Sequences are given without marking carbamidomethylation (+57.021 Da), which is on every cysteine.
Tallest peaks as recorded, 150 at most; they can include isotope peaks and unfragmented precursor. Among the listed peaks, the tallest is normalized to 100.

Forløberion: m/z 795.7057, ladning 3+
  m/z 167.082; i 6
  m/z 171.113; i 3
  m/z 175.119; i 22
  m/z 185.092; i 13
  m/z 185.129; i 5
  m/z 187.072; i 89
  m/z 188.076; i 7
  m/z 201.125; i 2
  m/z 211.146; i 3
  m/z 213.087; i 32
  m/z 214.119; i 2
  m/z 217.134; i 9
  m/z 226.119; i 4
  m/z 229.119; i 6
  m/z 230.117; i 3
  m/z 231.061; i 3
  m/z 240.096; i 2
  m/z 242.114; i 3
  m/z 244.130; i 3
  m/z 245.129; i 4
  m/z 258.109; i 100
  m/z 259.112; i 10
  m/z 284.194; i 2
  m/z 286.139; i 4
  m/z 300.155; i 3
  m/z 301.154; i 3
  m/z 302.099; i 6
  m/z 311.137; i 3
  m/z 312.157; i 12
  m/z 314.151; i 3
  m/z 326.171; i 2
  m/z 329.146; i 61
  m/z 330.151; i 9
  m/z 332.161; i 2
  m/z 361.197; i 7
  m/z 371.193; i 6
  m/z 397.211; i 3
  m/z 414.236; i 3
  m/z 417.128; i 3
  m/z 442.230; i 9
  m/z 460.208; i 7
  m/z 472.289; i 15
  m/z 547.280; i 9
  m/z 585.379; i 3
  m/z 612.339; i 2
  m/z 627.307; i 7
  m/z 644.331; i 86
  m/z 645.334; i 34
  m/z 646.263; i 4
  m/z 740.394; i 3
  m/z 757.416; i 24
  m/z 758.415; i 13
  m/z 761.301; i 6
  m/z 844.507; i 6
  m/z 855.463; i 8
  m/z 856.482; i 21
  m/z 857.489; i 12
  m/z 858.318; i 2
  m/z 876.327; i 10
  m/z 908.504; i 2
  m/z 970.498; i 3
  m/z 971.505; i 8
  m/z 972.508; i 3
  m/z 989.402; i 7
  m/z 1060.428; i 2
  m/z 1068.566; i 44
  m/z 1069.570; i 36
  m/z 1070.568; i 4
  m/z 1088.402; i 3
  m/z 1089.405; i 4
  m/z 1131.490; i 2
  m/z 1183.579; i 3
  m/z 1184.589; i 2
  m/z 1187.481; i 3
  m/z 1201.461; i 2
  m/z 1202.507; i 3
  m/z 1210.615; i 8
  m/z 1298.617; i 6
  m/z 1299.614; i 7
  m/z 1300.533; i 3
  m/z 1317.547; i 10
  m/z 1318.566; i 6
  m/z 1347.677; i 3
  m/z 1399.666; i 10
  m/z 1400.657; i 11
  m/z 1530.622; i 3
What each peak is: 175.119 is y(1), 361.197 is y(2), 547.280 is y(3), 644.331 is y(4), 757.416 is y(5), 856.482 is y(6), 971.505 is y(7), 1068.566 is y(8), 1298.617 is y(10), 1399.666 is y(11), 187.072 is b(2), 258.109 is b(3), 329.146 is b(4), 442.230 is b(5), 1317.547 is b(13), 627.307 is y(4)-NH3, 740.394 is y(5)-NH3, 240.096 is b(3)-H2O, 311.137 is b(4)-H2O, 301.154 is a(4), 414.236 is a(5), 185.092 is internal DP-CO, 185.129 is internal AI, 201.125 is internal ID-CO, 211.146 is internal LP, 213.087 is internal DP, 214.119 is internal AAA, 229.119 is internal ID, 231.061 is internal DD, 244.130 is internal DK, 300.155 is internal AID, 302.099 is internal DDA, 312.157 is internal PDV, 371.193 is internal AAID, 417.128 is internal DDAD, 460.208 is internal DKTD, 188.076 is b(2) 13C, 259.112 is b(3) 13C, 330.151 is b(4) 13C, 645.334 is y(4) 13C, 758.415 is y(5) 13C, 857.489 is y(6) 13C, 972.508 is y(7) 13C, 1069.570 is y(8) 13C, 1070.568 is y(8) 13C2, 1299.614 is y(10) 13C, 1400.657 is y(11) 13C
Hits:
* DAAAIDDADKTDDPDVLPWWR: secure
Mods: none
Monoisotopic mass: 2384.0921 Da
Mass error: +1.3 ppm
Cleavages seen: 14 of 20
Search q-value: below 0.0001
Measured neutral mass: 2384.095 Da

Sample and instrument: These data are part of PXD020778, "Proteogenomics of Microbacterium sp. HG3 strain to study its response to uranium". The sample originates from Microbacterium sp. The study examines the proteome of Microbacterium sp. HG3 exposed to 10 µM uranyl nitrate compared with unexposed control cultures. Samples were taken 30 min, 4 h and 24 h after exposure, and spectra were searched against a protein database derived from the strain's complete genome. Conditions of this sample: strain: HG3. For digestion, trypsin was used. The mass spectrometer used for acquisition was Q Exactive HF.